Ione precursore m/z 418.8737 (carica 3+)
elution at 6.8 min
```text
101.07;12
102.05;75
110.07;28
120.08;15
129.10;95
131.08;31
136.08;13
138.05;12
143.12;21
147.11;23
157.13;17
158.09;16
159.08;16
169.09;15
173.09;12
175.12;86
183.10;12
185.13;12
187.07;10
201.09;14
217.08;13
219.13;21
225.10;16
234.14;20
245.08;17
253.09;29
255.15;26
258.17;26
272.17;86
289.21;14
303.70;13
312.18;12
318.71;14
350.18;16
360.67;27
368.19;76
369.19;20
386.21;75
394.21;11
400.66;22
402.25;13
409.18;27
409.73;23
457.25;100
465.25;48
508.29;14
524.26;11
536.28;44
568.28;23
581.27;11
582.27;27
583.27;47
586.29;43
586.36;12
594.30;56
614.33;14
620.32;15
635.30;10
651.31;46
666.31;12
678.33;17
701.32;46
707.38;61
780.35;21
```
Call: EGKAPADEANPR
Certainty: 99%
Mods: none | Monoisotopic mass: 1253.6000 Da | Intensity explained: 50% | Backbone bonds with an ion: 7 of 11 | Observed mass: 1253.599 Da | Order not shown by the fragments: E1-G2, K3-A6
Labelled peaks: 102.05 a1; 158.09 y1-NH3; 159.08 a2; 173.09 EA-CO internal; 175.12 y1; 187.07 b2; 201.09 EA internal; 217.08 DE-CO internal; 245.08 DE internal; 255.15 y2-NH3; 272.17 y2; 368.19 b4-H2O; 369.19 y3-NH3; 386.21 y3; 457.25 y4; 465.25 b5-H2O; 536.28 b6-H2O; 568.28 y5-H2O; 586.29 y5; 651.31 b7-H2O; 701.32 y6; 780.35 b8-H2O

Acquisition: Enzyme used for proteolysis: trypsin. Instrument: Orbitrap Exploris 480; fragmentation: HCD.